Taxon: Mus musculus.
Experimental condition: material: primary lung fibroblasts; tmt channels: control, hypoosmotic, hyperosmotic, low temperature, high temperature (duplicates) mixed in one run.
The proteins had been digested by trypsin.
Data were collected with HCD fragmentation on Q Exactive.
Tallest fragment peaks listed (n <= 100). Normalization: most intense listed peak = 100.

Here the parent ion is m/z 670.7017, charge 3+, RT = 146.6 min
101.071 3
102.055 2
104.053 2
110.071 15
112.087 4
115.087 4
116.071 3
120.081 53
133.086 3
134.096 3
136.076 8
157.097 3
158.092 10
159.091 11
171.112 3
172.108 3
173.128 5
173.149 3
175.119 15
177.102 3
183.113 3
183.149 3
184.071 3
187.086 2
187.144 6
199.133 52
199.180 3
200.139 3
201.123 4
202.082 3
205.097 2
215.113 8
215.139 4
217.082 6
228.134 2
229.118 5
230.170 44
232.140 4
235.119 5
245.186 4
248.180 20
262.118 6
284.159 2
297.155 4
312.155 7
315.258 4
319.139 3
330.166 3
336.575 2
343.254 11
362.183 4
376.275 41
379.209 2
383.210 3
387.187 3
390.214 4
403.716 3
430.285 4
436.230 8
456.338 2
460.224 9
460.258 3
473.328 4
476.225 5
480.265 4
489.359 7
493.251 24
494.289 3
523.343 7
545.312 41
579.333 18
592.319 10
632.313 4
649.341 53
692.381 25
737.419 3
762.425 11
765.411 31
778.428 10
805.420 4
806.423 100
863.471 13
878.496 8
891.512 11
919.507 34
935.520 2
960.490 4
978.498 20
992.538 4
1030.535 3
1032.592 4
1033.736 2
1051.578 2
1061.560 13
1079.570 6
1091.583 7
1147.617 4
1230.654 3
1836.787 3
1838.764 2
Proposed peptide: [TMT6plex]-LSDFNIIDTLGVGGFGR - confident, 99%
Mods: a TMT 6/10/11-plex tag on the N-terminus | Precursor error: +2.4 ppm | Cleavages seen: 16 of 16 | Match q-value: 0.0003 | Protein match: cGMP-dependent protein kinase 1 (Prkg1, P0C605) | Residues: 357-373 | Organism: Mus musculus | Observed mass: 2009.083 Da | Residues the ladder does not order: none
Interpreted peaks:
806.423 → b5
649.341 → y7
120.081 → imm. F
230.170 → cleaved tag
545.312 → b3
919.507 → b6
692.381 → b4
493.251 → y5
978.498 → y10
175.119 → y1
863.471 → y9
762.425 → y8
343.254 → b1
891.512 → a6
592.319 → y6
158.092 → y1-NH3
778.428 → a5
215.113 → y2-NH3
436.230 → y4
1091.583 → y11
312.155 → internal IDT-H2O
217.082 → internal DT
187.144 → internal TL-CO
262.118 → internal FN
229.118 → internal ID
476.225 → y5-NH3
232.140 → y2
362.183 → y3-NH3
1147.617 → b8
201.123 → internal ID-CO
960.490 → y10-H2O
112.087 → imm. R-NH3
632.313 → y7-NH3
430.285 → b2
1032.592 → b7
215.139 → internal TL
315.258 → a1
157.097 → internal GV
171.112 → internal LG
330.166 → internal IDT
1230.654 → b9-H2O
177.102 → internal GF-CO
387.187 → internal DTLG
319.139 → internal GGFG
200.139 → internal NI-CO
228.134 → internal NI
205.097 → internal GF
379.209 → y3